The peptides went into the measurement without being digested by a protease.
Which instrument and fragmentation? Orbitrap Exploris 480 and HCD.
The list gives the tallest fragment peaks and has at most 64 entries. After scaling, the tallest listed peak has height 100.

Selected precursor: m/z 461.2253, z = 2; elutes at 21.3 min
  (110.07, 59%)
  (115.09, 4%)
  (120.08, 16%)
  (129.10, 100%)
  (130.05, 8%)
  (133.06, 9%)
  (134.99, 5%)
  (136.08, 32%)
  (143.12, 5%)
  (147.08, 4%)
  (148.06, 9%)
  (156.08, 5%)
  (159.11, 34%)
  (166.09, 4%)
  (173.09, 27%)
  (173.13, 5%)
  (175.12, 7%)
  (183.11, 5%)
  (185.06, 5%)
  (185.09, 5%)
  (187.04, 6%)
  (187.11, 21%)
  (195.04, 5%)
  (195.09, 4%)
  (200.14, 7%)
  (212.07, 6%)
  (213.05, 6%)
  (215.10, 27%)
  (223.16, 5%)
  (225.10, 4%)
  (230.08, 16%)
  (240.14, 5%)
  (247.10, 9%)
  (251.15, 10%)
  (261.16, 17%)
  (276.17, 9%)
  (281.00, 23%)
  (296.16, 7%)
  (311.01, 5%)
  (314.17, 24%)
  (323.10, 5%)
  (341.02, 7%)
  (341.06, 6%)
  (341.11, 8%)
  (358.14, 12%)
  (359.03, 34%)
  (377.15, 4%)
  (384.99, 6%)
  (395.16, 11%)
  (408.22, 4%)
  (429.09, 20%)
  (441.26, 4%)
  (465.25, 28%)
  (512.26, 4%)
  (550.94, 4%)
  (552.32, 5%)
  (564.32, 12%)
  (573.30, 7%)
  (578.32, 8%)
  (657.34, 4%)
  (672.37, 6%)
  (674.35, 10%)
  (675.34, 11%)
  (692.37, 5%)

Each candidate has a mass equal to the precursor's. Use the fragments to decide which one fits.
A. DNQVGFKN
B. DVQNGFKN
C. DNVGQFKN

Option: A; peptide: DNQVGFKN.

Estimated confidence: very strong
Peaks accounted for:
mz,ion
120.08,imm. F
133.06,y1
212.07,b2-H2O
213.05,b2-NH3
230.08,b2
261.16,y2
341.11,b3-NH3
358.14,b3
408.22,y3
465.25,y4
564.32,y5
675.34,y6-NH3
692.37,y6